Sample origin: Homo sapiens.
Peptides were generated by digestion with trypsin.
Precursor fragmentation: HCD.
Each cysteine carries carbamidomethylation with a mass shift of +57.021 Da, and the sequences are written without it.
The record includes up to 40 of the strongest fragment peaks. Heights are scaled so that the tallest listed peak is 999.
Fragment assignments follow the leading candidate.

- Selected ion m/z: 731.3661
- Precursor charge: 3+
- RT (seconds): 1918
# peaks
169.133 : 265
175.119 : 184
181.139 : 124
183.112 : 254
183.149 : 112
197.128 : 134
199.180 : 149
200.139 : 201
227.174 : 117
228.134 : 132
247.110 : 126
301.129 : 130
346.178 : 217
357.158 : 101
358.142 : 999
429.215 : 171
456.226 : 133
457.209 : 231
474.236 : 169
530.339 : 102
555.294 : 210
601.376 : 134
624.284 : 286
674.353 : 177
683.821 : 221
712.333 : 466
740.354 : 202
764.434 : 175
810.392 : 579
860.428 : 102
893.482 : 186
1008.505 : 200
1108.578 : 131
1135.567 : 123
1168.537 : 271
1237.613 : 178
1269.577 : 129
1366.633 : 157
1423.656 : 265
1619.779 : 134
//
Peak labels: 175.12 y1; 530.34 y4; 601.38 y5; 764.43 y6; 893.48 y7; 1008.51 y8; 1168.54 y9; 1269.58 y10; 1366.63 y11; 683.82 y11++; 1423.66 y12; 712.33 y12++; 1619.78 y14; 810.39 y14++; 228.13 b2; 474.24 b4; 357.16 b3-H2O; 358.14 b3-NH3; 456.23 b4-H2O; 457.21 b4-NH3; 555.29 b5-H2O; 200.14 a2; 169.13 internal VP-CO; 197.13 internal VP; 247.11 internal VM[Oxidation]; 346.18 internal VM[Oxidation]V
Matches:
1. QVM[Oxidation]VVPVGPTCDEYAQKVR, 99%
Monoisotopic mass: 2191.0766 Da
Precursor error: -0.0 ppm
Explained intensity: 73%
Source protein: Threonine--tRNA ligase 1, cytoplasmic (TARS1, P26639)
Protein positions: 620-638
Taxon: Homo sapiens
Stretches of unproven order: Q1-V2, M3-V4, P6-V7, Q16-V18